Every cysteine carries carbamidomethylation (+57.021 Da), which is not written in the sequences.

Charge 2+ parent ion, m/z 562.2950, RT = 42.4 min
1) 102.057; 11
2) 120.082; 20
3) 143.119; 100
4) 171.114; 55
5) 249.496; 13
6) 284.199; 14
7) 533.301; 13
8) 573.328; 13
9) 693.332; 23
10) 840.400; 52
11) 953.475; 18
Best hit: AVIFCLSADK (fairly high)
Modifications: only the fixed ones; Elemental formula: C50H82N12O15S; Monoisotopic mass: 1122.5743 Da; Precursor mass error: +1.0 ppm; Share of listed intensity explained: 89%; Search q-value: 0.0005; Taxon: Mus musculus; Precursor neutral mass: 1122.575 Da
Peak assignments: 533.301 y5 | 693.332 y6 | 840.400 y7 | 953.475 y8 | 171.114 b2 | 284.199 b3 | 143.119 a2 | 120.082 immonium F

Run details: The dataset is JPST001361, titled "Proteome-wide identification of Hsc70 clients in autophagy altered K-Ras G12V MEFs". Source species: Mus musculus. Sample conditions: strain: mouse embryonic fibroblasts, K-Ras G12V; material: cells; extract: Hsc70 co-immunoprecipitation. Digest: trypsin. The experiment used Q Exactive as its mass spectrometer.